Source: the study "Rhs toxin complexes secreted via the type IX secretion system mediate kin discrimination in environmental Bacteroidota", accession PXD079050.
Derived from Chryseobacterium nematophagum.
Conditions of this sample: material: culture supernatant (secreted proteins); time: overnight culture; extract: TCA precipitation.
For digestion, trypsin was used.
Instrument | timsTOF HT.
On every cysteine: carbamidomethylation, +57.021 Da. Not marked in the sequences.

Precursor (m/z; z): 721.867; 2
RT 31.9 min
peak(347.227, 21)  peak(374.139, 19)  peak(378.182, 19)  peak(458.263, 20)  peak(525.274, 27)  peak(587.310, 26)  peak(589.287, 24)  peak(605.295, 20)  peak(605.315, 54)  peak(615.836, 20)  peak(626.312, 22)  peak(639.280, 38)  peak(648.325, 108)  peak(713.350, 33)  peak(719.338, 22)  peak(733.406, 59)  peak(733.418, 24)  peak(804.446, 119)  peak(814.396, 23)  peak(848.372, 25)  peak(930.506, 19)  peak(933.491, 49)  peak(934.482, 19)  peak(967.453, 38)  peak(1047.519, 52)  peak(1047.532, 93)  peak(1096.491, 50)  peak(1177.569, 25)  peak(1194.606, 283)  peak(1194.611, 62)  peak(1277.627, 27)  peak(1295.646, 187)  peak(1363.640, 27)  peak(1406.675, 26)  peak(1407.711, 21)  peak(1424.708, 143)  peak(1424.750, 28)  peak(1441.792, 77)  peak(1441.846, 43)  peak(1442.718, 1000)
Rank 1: FTFNEAKEEISK
Certainty: 99%
Modified residues: none | Formula: C65H99N15O22 | Monoisotopic mass: 1441.7089 Da | Backbone bonds with an ion: 10 of 11 | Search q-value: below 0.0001 | Neutral mass: 1441.719 Da
Annotation:
347.227: y3+
605.315: y5+
733.406: y6+
804.446: y7+
933.491: y8+
1047.532: y9+
1194.606: y10+
1295.646: y11+
648.325: y11++
639.280: b5+
967.453: b8+
1096.491: b9+
605.295: b10++
458.263: y4-H2O+
587.310: y5-H2O+
1177.569: y10-NH3+
589.287: y10-NH3++
1277.627: y11-H2O+
378.182: b3-H2O+
713.350: precursor-NH3++
1442.718: precursor+